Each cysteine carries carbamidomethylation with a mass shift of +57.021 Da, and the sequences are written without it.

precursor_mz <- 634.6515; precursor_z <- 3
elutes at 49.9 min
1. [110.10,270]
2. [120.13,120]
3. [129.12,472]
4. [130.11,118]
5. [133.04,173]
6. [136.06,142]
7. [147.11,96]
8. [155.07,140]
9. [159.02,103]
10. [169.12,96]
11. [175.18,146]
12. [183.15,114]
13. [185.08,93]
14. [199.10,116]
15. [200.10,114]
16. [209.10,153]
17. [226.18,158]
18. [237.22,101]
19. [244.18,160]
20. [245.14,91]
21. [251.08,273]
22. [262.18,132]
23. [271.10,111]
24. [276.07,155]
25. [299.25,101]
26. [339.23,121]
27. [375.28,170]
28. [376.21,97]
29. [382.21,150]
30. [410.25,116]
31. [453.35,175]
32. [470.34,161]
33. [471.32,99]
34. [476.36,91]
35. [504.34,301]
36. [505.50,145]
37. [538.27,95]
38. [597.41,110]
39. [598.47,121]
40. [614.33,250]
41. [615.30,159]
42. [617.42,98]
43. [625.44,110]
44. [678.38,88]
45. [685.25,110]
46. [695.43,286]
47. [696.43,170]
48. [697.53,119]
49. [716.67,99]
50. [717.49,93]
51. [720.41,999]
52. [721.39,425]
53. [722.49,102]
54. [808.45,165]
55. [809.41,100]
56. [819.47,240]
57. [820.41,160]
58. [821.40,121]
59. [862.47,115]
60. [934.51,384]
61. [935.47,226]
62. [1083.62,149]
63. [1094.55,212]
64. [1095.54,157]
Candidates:
- AKAAQPGALCDVSEELSR [99%]
Molecular formula: C78H132N24O29S
Intensity explained: 47%
From protein: Alpha-taxilin (Txlna, Q6PAM1)
Location: 59-76
Taxon: Mus musculus
Peaks accounted for: 720.41 is y6, 721.39 is y6 iso1, 934.51 is y8, 504.34 is y4, 695.43 is b8, 819.47 is y7, 935.47 is y8 iso1, 1094.55 is y9, 375.28 is y3, 696.43 is b8 iso1, 808.45 is b9, 470.34 is b5, 244.18 is y2-H2O, 820.41 is y7 iso1, 1095.54 is y9 iso1, 1083.62 is b11, 175.18 is y1, 262.18 is y2, 410.25 is y7^2, 183.15 is b2-NH3, 809.41 is b9 iso1, 678.38 is b8-NH3

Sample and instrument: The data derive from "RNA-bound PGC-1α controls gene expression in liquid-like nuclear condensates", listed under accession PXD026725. Taxonomy: Mus musculus. The proteins underwent trypsin digestion. The fragment scans are low resolution (about ±0.5 m/z).